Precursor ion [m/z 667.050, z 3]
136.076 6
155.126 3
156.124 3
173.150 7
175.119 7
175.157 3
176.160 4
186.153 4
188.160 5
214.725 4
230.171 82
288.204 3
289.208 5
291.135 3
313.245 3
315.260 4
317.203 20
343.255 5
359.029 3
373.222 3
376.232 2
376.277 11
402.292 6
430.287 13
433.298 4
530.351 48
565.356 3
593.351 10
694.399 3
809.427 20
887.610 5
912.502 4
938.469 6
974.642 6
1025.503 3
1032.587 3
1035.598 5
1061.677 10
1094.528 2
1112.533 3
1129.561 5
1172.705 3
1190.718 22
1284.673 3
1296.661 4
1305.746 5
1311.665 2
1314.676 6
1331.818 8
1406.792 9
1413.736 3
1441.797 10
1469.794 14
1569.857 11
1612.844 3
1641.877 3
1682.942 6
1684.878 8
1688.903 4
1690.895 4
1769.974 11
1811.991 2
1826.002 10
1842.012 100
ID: (+229.16)-SLYTDESSK(+229.16)PGK(+229.16)
How sure: secure
Alternatives: none found
Modifications: a TMT 6/10/11-plex tag on the N-terminus, a TMT 6/10/11-plex tag on K9 and a TMT 6/10/11-plex tag on K12
Calculated monoisotopic mass: 1998.1242 Da
Bonds covered: 11 of 11
Species: Homo sapiens
Measured neutral mass: 1998.128 Da
Order not shown by the fragments: none
Fragment ions:
136.076,imm Y
230.171,tag ion
289.208,a1
317.203,b1
376.277,y1
402.292,a2
430.287,b2
433.298,y2
530.351,y3
565.356,a3
593.351,b3
694.399,b4
809.427,b5
887.610,y4
938.469,b6
974.642,y5
1025.503,b7
1061.677,y6
1094.528,b8-H2O
1112.533,b8
1172.705,y7-H2O
1190.718,y7
1305.746,y8
1406.792,y9
1441.797,a9
1469.794,b9
1569.857,y10
1682.942,y11

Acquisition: Organism(s): Homo sapiens. Conditions of this sample: strain: iPSC line with NKX2-1 GFP and SFTPC tdTomato reporters; material: iPSC-derived alveolar epithelial type 2 cells; genotype: doxycycline-inducible KRAS G12D in AAVS1; extract: whole proteome; tmt mix: doxycycline vs vehicle. Proteins were subjected to digestion with trypsin. Measurements were performed with Q Exactive HF-X as the instrument. Fragment m/z values are singly charged equivalents where a charge could be assigned, and as recorded otherwise.